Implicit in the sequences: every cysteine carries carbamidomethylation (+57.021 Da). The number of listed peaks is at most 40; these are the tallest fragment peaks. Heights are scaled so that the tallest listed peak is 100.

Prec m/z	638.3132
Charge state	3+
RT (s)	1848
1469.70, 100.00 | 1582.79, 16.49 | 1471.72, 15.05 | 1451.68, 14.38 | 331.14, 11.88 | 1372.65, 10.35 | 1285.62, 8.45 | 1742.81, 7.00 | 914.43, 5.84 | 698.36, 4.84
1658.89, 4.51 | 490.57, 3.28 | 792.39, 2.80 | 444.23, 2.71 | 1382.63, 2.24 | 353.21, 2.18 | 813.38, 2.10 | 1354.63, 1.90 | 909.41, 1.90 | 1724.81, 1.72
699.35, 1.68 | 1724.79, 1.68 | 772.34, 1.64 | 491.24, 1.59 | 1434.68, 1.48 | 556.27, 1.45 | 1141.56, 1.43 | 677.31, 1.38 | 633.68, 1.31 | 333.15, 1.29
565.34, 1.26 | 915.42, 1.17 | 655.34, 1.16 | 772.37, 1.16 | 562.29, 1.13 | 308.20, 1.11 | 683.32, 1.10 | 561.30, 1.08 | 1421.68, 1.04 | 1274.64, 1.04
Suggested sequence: GLCLPSGSNLTDHEKER
Match confidence: almost certain
Other contenders: nothing close
Modified residues: only the fixed ones | Backbone bonds with an ion: 10 of 16 | Measured neutral mass: 1911.918 Da
Peak labels:
b3+	331.14
b4+	444.23
int PSGSNL	556.27
y4+	561.30
y5+	698.36
b8+	772.37
y6+	813.38
y7+	914.43
y9+	1141.56
y11+	1285.62
y12-H2O+	1354.63
y12+	1372.65
y13-H2O+	1451.68
y13+	1469.70
y14+	1582.79
y15-H2O+	1724.81
y15+	1742.81

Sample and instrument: Species sampled: Chryseobacterium nematophagum. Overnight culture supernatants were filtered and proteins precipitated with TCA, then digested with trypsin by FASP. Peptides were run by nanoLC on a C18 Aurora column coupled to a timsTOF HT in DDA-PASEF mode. Sample details: material: culture supernatant (secreted proteins); genotype: wild type; time: overnight culture; extract: TCA precipitation. Enzyme used for proteolysis: trypsin. Data acquired on timsTOF HT.